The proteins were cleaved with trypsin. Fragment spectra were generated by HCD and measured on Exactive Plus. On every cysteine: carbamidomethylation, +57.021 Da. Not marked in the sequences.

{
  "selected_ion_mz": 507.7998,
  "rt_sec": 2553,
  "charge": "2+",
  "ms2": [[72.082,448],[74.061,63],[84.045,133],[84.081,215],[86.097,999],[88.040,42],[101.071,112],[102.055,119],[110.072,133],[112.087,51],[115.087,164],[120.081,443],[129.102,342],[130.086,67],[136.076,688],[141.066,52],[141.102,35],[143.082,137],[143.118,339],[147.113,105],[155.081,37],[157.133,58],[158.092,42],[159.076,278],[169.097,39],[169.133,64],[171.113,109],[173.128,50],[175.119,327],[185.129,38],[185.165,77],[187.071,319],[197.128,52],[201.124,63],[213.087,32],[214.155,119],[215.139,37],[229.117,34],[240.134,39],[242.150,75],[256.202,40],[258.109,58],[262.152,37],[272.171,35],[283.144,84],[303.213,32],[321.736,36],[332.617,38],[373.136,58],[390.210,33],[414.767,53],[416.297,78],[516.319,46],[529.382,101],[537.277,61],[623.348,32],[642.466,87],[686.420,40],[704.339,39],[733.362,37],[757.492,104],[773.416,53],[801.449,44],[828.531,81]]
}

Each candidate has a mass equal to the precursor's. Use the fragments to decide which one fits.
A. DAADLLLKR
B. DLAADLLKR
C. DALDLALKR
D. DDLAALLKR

DAADLLLKR, choice A. Matched fragment ions of the b and y series: 12 for A, 5 for B, 6 for C and 4 for D.

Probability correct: 99%
Assigned peaks: {"84.08": "imm. K-NH3", "86.10": "imm. L/I", "88.04": "a1", "112.09": "imm. R-NH3", "158.09": "y1-NH3", "159.08": "a2", "175.12": "y1", "187.07": "b2", "258.11": "b3", "303.21": "y2", "321.74": "y5 2+", "373.14": "b4", "414.77": "y7 2+", "416.30": "y3", "529.38": "y4", "642.47": "y5", "757.49": "y6", "828.53": "y7"}